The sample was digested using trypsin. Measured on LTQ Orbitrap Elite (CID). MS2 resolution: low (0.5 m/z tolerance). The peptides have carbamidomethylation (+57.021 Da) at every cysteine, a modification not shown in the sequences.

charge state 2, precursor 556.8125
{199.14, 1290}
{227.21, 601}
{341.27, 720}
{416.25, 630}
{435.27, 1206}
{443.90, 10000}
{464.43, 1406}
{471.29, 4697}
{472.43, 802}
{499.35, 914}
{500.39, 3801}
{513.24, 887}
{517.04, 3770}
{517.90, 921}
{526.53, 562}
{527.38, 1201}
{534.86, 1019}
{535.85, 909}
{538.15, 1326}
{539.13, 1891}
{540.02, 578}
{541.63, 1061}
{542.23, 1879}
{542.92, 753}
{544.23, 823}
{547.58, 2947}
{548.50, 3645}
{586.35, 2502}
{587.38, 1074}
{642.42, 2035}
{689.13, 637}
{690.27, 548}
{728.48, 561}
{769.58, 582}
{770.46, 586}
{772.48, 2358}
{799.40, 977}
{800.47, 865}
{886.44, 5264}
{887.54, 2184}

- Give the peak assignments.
  y4 471.29, y5 586.35, y6 772.48, y7 886.44, y7++ 443.90, y8++ 500.39, b2 227.21, b3 341.27, b4 527.38, b5 642.42, a2 199.14, a4 499.35, y4 isotope 472.43, y5 isotope 587.38, y7 isotope 887.54

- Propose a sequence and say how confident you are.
  IINWDPKAR
Probability correct: 99%
Other contenders: none